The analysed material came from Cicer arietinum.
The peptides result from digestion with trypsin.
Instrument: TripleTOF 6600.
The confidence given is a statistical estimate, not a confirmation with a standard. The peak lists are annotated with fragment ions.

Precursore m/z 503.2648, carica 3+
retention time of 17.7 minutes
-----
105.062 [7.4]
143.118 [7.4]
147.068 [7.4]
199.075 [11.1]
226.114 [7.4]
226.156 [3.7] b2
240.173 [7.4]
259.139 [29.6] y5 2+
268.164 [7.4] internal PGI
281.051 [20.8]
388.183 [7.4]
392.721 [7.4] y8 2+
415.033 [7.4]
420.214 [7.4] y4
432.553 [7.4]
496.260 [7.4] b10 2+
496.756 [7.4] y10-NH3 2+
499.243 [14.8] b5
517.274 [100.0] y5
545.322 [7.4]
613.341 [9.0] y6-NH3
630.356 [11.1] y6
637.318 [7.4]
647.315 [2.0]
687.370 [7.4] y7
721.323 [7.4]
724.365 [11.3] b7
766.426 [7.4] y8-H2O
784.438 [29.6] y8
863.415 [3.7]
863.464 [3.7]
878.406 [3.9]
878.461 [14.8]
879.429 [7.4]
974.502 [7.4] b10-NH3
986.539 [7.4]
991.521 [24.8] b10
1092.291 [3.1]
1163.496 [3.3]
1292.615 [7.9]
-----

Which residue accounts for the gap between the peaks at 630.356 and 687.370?
For a gap of 57.014, the match is glycine (G), with residue mass 57.021.

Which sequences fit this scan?
#1 KPGSEPQPGIPTGSR, 99%

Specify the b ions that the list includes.
b2, b5, b7 and b10.

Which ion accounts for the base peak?
m/z 517.274 = y5; the last 5 residues (PTGSR), charge 1+.